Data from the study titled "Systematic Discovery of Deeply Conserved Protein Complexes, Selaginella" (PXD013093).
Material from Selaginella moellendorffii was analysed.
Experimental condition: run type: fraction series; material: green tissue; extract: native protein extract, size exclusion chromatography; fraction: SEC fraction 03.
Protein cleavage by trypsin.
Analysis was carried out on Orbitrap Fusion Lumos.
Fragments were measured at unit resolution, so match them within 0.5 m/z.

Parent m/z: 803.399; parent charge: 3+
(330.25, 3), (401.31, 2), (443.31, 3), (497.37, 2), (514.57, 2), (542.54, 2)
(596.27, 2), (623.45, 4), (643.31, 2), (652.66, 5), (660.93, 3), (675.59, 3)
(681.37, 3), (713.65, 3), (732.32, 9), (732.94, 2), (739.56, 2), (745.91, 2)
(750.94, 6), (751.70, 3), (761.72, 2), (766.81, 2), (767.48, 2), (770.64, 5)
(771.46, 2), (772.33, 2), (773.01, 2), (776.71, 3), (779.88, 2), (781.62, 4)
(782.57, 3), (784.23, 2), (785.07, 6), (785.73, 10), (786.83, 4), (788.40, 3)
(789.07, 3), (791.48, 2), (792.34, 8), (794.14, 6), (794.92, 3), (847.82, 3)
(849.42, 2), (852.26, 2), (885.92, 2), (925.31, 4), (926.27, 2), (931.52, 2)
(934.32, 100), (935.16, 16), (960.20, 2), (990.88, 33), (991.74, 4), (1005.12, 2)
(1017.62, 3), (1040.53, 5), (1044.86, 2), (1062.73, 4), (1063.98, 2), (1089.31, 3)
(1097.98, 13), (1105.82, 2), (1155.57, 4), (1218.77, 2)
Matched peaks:
675.59  y6
1062.73  y9
652.66  y11²⁺
781.62  y13²⁺
934.32  y16²⁺
990.88  y17²⁺
1097.98  y19²⁺
732.32  y19³⁺
330.25  b3
542.54  b5
1105.82  b10
1218.77  b11
Call: VDDVLPAHEEIKEEESIEQAK [99%]
Modifications: none; Chemical formula: C103H166N26O40; Calculated monoisotopic mass: 2407.1755 Da; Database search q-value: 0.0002; Precursor neutral mass: 2407.175 Da